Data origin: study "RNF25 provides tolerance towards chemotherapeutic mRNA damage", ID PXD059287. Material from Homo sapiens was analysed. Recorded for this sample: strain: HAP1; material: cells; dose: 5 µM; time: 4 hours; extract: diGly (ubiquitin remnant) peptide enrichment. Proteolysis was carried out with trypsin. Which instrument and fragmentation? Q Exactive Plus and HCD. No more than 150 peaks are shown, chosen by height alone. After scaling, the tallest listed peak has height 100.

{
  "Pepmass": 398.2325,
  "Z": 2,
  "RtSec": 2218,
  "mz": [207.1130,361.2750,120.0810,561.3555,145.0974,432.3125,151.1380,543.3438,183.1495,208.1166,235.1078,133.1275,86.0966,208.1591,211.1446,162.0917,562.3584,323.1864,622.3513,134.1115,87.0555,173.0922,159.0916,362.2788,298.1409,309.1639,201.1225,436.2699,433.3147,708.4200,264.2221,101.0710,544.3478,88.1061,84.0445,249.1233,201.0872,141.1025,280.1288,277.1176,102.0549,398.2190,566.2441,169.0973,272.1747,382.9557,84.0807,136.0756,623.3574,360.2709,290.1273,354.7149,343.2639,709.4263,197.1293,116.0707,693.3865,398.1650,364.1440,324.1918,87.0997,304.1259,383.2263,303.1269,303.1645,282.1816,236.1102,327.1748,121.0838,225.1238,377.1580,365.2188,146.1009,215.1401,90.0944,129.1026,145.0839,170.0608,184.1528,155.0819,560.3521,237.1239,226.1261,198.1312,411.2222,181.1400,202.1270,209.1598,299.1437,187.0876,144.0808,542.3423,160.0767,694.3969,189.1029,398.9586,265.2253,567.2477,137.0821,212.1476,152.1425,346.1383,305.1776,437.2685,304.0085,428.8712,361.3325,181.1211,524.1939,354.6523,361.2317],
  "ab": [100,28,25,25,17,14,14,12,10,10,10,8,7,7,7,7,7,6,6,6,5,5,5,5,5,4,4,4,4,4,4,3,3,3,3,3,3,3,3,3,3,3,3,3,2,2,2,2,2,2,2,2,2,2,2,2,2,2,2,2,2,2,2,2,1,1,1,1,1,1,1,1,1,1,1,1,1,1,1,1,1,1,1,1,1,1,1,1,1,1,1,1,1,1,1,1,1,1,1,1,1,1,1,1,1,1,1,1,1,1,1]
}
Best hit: SFEAPIK(+4)
Probability correct: 99%
Alternative assignments: none in contention
Elemental formula: C37H54[2H]4N8O11 | Calculated mass: 794.4476 Da | Precursor mass error: +3.6 ppm | Protein: Signal peptide peptidase (HM13, Q8TCT9) | Location: 235-241 | Observed mass: 794.450 Da | Order not shown by the fragments: none
Fragment assignments: 151.1380 -> y1; 264.2221 -> y2; 361.2750 -> y3; 432.3125 -> y4; 561.3555 -> y5; 708.4200 -> y6; 354.7149 -> y6^2; 235.1078 -> b2; 133.1275 -> y1-H2O; 134.1115 -> y1-NH3; 343.2639 -> y3-H2O; 543.3438 -> y5-H2O; 272.1747 -> y5-H2O^2; 346.1383 -> b3-H2O; 207.1130 -> a2; 141.1025 -> internal AP-CO; 169.0973 -> internal AP; 173.0922 -> internal EA-CO; 183.1495 -> internal PI-CO; 201.0872 -> internal EA; 211.1446 -> internal PI; 249.1233 -> internal FE-CO; 277.1176 -> internal FE; 280.1288 -> internal EAP-H2O; 282.1816 -> internal API; 298.1409 -> internal EAP; 411.2222 -> internal EAPI; 84.0445 -> immonium E-H2O; 86.0966 -> immonium L/I; 102.0549 -> immonium E; 120.0810 -> immonium F; 87.0997 -> immonium L/I+i; 121.0838 -> immonium F+i; 152.1425 -> y1+i; 184.1528 -> internal PI-CO+i; 208.1166 -> a2+i; 212.1476 -> internal PI+i; 236.1102 -> b2+i; 265.2253 -> y2+i; 299.1437 -> internal EAP+i; 362.2788 -> y3+i; 433.3147 -> y4+i; 544.3478 -> y5-H2O+i; 562.3584 -> y5+i; 709.4263 -> y6+i